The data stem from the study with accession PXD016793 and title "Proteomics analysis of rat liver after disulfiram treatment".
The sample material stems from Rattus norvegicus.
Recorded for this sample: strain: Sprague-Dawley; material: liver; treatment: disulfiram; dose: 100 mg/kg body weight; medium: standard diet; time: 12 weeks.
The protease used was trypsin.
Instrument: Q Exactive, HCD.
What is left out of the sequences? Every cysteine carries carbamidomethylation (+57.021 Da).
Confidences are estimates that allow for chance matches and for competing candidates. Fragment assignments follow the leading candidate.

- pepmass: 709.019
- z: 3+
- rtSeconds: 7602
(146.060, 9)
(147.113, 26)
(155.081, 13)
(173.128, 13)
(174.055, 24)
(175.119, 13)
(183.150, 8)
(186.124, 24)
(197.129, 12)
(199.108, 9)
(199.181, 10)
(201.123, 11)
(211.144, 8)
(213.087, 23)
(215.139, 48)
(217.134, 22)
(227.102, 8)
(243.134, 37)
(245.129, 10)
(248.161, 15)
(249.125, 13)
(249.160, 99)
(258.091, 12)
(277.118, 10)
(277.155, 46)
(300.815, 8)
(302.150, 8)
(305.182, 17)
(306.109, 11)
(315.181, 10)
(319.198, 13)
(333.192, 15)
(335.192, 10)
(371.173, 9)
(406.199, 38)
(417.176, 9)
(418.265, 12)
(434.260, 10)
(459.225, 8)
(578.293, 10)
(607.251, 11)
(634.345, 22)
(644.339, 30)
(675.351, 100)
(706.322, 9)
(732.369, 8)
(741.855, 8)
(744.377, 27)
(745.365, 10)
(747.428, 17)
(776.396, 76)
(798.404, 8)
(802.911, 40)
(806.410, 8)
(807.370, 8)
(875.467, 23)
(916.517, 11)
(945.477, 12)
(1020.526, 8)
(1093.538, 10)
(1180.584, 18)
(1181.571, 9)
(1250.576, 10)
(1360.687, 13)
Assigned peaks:
147.113: y1
305.182: y3
418.265: y4
578.293: y5
675.351: y6
776.396: y7
875.467: y8
1093.538: y9
1180.584: y10
186.124: b2
333.192: b3
644.339: b6
798.404: b8
945.477: b9
1250.576: b11
201.123: y2-NH3
315.181: b3-H2O
302.150: internal PGF
371.173: internal PCI
459.225: internal FPDV
607.251: internal PGFSW(+31.99)
706.322: internal PGFSW(+31.99)V
Ranked matches:
1) GKFPDVPGFSW(+31.99)VTPCISAK | probable
Modifications: dioxidation on W11 | Chemical formula: C98H145N23O28S | Monoisotopic mass: 2124.0350 Da | Matched intensity: 38% | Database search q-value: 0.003 | From protein: Arginase-1 (Arg1, P07824) | Species: Rattus norvegicus | Precursor neutral mass: 2124.035 Da